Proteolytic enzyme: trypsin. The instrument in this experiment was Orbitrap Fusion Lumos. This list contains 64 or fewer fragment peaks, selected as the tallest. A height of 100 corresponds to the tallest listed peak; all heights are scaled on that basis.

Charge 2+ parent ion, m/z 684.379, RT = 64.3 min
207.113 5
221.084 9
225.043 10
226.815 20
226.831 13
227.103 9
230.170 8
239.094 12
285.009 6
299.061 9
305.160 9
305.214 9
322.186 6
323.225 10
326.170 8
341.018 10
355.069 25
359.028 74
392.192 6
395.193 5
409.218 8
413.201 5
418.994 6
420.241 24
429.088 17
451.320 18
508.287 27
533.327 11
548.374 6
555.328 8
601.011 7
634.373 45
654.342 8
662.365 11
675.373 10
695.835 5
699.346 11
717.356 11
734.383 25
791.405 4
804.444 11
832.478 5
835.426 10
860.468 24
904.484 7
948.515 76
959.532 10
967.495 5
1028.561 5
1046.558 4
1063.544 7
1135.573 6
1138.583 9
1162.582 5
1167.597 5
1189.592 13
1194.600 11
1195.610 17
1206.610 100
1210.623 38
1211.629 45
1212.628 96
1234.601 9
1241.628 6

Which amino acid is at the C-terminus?
R (arginine).

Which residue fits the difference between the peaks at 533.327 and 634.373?
The residue mass of threonine (T) is 101.048, which matches the gap of 101.046.

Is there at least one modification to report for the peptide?
Yes. What should be reported: a TMTpro tag on the N-terminus.

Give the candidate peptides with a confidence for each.
1. (tmtpro)-DLTPEVSFR | 0.99

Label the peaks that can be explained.
322.186 [y2], 409.218 [y3], 508.287 [y4], 734.383 [y6], 835.426 [y7], 948.515 [y8], 420.241 [b1], 533.327 [b2], 634.373 [b3], 860.468 [b5], 959.532 [b6], 1046.558 [b7], 305.160 [y2-NH3], 392.192 [y3-NH3], 717.356 [y6-NH3], 1028.561 [b7-H2O], 832.478 [a5], 675.373 [precursor-H2O²⁺], 326.170 [int. PEV], 413.201 [int. PEVS], 305.214 [cleaved tag]

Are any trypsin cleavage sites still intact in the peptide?
No missed cleavages.